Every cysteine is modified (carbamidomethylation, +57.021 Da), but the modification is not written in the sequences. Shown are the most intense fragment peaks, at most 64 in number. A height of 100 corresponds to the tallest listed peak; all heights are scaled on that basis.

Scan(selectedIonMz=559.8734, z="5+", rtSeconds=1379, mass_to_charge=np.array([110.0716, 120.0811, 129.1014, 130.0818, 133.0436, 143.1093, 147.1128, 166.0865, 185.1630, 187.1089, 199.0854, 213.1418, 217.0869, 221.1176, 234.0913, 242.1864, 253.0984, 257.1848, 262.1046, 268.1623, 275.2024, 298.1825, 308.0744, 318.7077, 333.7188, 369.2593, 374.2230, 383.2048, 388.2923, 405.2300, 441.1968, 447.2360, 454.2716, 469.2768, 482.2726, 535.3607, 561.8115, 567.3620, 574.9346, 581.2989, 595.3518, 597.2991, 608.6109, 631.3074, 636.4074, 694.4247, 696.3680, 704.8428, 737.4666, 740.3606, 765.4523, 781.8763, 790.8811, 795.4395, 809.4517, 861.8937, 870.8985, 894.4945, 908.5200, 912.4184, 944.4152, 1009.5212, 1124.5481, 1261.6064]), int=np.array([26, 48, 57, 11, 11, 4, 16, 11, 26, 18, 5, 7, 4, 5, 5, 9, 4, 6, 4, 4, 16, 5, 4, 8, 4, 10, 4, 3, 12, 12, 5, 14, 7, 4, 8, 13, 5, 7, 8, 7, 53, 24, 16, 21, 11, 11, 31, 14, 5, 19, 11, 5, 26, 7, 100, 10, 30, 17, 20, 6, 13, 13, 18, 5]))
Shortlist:
- LVRPEVDVM(ox)CTAFHDN(deam)EETFLKK (very strong, 99%)
Chemical formula: C122H191N31O40S2
Precursor error: +0.0 ppm
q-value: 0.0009
Protein's organism: Homo sapiens
Fragment assignments: imm H = 110.07; imm F = 120.08; y1-H2O+ = 129.10; imm C(cam) = 133.04; y1+ = 147.11; a2+ = 185.16; int LK = 242.19; b5++ = 298.18; int M(ox)C = 308.07; y5++ = 318.71; b3+ = 369.26; y6-H2O++ = 374.22; int RPE = 383.20; y3+ = 388.29; b7++ = 405.23; int PEVD = 441.20; int VRPE = 482.27; y4+ = 535.36; a5+ = 567.36; b5+ = 595.35; y10++ = 631.31; y5+ = 636.41; b6+ = 694.42; y11++ = 704.84; y12++ = 740.36; y6+ = 765.45; y13-H2O++ = 781.88; y13++ = 790.88; b7+ = 809.45; y14-H2O++ = 861.89; y14++ = 870.90; y7+ = 894.49; b8+ = 908.52; y15-CH4SO++ = 912.42; y15++ = 944.42; y8+ = 1009.52; y9+ = 1124.55; y10+ = 1261.61

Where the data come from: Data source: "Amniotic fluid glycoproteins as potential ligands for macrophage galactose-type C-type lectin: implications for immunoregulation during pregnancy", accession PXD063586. Source organism: Homo sapiens. Experimental condition: material: amniotic fluid. The proteins were cleaved with trypsin. Tandem mass spectra were obtained on Orbitrap Exploris 480.